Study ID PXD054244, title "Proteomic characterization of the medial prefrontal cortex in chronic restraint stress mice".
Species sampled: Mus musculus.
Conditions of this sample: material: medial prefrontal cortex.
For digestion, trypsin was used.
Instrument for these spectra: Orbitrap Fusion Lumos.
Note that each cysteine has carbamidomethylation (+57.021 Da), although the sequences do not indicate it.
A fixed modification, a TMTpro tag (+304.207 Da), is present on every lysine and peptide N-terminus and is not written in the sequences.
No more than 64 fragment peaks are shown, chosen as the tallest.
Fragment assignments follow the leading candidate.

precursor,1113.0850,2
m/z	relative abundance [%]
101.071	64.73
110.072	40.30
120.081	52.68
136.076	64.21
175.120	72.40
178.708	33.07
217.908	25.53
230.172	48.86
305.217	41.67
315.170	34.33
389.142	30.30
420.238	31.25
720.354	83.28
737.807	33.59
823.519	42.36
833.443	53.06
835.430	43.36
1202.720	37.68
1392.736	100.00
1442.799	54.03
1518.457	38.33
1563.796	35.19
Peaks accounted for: Imm-F = 120.081; y1 = 175.120; cleaved tag = 305.217; b1 = 420.238; b5 = 720.354; b6 = 833.443; y8 = 835.430; y13 = 1392.736
Best hit: DGEGGLPAFLENSFIGAAR, probability 90%
Molecular formula: C93[13C]7H154N24[15N]2O31; Precursor error: +4.7 ppm; Matched intensity: 45%; Cleavages seen: 5 of 18; Taxon: Mus musculus; Stretches of unproven order: G2-G5, P7-E11, N12-A18